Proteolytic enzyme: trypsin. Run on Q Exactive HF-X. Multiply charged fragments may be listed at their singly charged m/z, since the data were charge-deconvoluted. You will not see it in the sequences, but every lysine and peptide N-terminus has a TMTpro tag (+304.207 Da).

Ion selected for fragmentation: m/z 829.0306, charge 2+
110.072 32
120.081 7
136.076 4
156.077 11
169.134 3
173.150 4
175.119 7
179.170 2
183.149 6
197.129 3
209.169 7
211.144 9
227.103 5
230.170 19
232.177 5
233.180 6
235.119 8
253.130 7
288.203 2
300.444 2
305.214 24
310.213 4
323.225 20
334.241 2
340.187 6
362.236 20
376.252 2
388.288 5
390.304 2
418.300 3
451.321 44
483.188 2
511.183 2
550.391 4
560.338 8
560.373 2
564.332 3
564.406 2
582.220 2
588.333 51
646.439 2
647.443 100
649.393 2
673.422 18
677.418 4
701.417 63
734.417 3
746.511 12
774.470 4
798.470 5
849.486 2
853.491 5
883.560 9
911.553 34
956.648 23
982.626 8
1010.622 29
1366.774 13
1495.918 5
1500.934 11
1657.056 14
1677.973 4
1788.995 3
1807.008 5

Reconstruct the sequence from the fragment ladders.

Precursor: m/z 829.0306; charge: 2+; neutral mass: 1656.047 Da.

Stepping through the y ions from the C-terminus, beginning from water plus a proton (19.018):
y1 451.321: +432.303 = K(+304.21)
y2 550.391: +99.070 = V
y3 647.443: +97.052 = P
y4 746.511: +99.068 = V
y6 956.648: +210.137 = a mass that would fit L/I + P
Difference between MH+ and the last y ion: 700.41 = an unread stretch

The b-ion series, read from the N-terminus, with a start of 1.007 (one proton):
b1 362.236: +361.229 = G with the terminal +304.21
b3 588.333: +226.097 = a mass that would fit E + P
b4 701.417: +113.084 = L/I
b5 798.470: +97.053 = P
b6 911.553: +113.083 = L/I
b7 1010.622: +99.069 = V
Last b ion to MH+ minus water: 628.42 = an unread stretch

Result: G[226.097 Da]LPLVPVK, incomplete where a mass is shown. L is written for L/I.

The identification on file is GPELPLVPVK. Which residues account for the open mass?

PE weighs 226.095, for the gap of 226.097.
Whole peptide: calculated 1656.047 Da, measured 1656.047.

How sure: confident, 99%
Matched peaks: 169.13 is int VP-CO, 183.15 is int LP-CO, 197.13 is int VP, 211.14 is int LP, 227.10 is int PE, 305.21 is whole tag, 310.21 is int PLV, 334.24 is a1, 340.19 is int PEL, 362.24 is b1, 451.32 is y1, 550.39 is y2, 560.34 is a3, 588.33 is b3, 647.44 is y3, 649.39 is int PELPLV, 673.42 is a4, 701.42 is b4, 746.51 is y4, 798.47 is b5, 883.56 is a6, 911.55 is b6, 956.65 is y6, 982.63 is a7, 1010.62 is b7, 1657.06 is precursor